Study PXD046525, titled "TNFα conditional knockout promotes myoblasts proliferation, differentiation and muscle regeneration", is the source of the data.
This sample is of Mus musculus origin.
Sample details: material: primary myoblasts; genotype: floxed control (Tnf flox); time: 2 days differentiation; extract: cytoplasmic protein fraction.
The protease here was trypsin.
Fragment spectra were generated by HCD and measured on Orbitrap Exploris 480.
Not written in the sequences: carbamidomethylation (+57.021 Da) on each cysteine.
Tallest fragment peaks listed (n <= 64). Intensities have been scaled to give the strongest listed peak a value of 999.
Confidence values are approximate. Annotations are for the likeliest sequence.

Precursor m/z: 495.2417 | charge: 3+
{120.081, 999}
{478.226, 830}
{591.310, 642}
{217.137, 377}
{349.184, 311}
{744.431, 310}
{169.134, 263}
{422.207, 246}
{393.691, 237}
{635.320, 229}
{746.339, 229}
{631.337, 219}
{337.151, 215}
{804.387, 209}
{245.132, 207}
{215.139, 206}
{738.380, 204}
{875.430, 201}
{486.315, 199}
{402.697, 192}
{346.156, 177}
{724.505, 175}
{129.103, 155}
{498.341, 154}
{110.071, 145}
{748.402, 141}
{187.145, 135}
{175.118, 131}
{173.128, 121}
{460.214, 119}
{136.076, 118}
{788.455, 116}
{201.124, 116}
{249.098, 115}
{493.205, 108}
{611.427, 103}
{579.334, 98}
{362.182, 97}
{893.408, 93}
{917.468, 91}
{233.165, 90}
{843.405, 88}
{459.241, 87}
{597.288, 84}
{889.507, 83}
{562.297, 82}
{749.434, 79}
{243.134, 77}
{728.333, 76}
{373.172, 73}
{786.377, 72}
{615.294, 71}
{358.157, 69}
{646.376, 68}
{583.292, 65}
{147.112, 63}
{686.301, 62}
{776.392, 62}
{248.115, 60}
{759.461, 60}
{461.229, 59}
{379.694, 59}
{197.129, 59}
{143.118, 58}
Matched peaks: 120.08 imm F; 478.23 y4; 591.31 y5; 349.18 y3; 746.34 b6; 738.38 y6; 175.12 y1; 460.21 y4-H2O; 893.41 b7; 597.29 b5-H2O; 728.33 b6-H2O; 373.17 b3; 615.29 b5
Peptide: EKDIEMFLESSR
Reliability: very high, 99%
Mods: none; Chemical formula: C63H102N16O23S; Monoisotopic mass: 1482.7024 Da; Bonds covered: 7 of 11; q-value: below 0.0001; Protein: Striatin-interacting protein 1 (Strip1, Q8C079); Residues: 430-441; Precursor neutral mass: 1482.703 Da